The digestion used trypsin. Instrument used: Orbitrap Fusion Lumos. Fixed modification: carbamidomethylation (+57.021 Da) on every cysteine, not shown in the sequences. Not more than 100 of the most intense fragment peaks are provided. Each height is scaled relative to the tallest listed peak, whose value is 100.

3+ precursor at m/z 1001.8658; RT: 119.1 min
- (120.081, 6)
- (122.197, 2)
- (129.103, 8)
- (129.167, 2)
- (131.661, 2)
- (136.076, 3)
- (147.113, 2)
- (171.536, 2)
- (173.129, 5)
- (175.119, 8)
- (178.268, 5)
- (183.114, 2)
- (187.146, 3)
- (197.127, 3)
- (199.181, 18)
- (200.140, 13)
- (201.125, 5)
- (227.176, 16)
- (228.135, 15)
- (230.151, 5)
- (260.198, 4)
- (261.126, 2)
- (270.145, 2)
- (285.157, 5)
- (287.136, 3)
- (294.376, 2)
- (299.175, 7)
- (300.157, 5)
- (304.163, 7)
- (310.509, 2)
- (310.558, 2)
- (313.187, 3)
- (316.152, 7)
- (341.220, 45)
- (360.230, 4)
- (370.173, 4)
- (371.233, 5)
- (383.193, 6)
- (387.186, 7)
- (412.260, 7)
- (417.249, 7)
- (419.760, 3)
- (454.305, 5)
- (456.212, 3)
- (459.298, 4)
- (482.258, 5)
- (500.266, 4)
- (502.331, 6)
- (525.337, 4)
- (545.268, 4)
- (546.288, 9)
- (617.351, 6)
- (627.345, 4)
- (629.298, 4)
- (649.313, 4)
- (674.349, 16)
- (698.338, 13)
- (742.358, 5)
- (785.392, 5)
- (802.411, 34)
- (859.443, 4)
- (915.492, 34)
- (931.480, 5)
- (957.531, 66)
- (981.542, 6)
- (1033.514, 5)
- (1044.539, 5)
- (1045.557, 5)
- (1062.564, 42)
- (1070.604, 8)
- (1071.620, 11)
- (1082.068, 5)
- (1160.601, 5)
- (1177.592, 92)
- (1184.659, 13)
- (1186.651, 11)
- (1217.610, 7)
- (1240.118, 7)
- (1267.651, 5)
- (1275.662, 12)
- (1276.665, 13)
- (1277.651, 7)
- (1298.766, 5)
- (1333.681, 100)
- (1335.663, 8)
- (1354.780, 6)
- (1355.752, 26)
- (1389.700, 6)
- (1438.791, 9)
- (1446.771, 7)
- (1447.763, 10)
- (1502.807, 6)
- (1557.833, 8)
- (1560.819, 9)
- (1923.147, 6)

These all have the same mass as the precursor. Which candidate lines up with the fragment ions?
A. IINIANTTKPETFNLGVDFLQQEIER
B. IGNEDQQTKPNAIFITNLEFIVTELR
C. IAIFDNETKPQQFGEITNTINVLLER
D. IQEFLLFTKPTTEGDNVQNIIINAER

It is A, IINIANTTKPETFNLGVDFLQQEIER. Matching b and y ions: 21 for A, 4 for B, 5 for C and 3 for D.

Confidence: almost certain, 99%
Explained peaks: {"y(1)": 175.119, "y(2)": 304.163, "y(3)": 417.249, "y(4)": 546.288, "y(5)": 674.349, "y(6)": 802.411, "y(7)": 915.492, "y(8)": 1062.564, "y(9)": 1177.592, "y(10)": 1276.665, "y(11)": 1333.681, "y(12)": 1446.771, "y(13)": 1560.819, "y(18)++": 1082.068, "y(21)++": 1240.118, "y(22)++": 1275.662, "b(2)": 227.176, "b(3)": 341.220, "b(4)": 454.305, "b(5)": 525.337, "b(14)": 1557.833, "y(2)-NH3": 287.136, "y(6)-NH3": 785.392, "y(8)-H2O": 1044.539, "a(2)": 199.181, "internal IN-CO": 200.140, "internal IN": 228.135, "internal TK": 230.151, "internal NLG": 285.157, "internal NIA": 299.175, "internal INIA": 412.260, "imm(F)": 120.081, "y(12) isotope": 1447.763}